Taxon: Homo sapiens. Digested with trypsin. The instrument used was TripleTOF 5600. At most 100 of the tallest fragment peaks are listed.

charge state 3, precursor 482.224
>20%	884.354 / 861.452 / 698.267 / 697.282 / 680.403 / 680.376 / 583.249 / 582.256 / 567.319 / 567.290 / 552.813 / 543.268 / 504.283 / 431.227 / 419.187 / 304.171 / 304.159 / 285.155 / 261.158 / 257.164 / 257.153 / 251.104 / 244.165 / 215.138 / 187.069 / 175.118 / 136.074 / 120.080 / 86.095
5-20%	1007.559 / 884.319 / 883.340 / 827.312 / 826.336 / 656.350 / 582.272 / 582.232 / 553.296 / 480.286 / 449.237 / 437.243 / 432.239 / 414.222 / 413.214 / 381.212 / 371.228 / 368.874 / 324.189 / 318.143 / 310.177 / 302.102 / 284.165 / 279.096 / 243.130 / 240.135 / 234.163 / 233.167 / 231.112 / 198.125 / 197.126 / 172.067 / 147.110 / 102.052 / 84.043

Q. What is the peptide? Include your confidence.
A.
1. IFTSIGEDYDER	0.99

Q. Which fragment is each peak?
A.
mz,ion
304.159,y2
697.282,y5
419.187,y3
86.095,immonium L/I
582.256,y4
261.158,b2
136.074,immonium Y
120.080,immonium F
175.118,y1
431.227,b4-H2O
233.167,a2
883.340,y7
826.336,y6
84.043,immonium E-H2O
449.237,b4

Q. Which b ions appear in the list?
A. b2 and b4.

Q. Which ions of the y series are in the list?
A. y1, y2, y3, y4, y5, y6 and y7.

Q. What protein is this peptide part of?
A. Prohibitin 1 (PHB1, P35232), residues 106 to 117.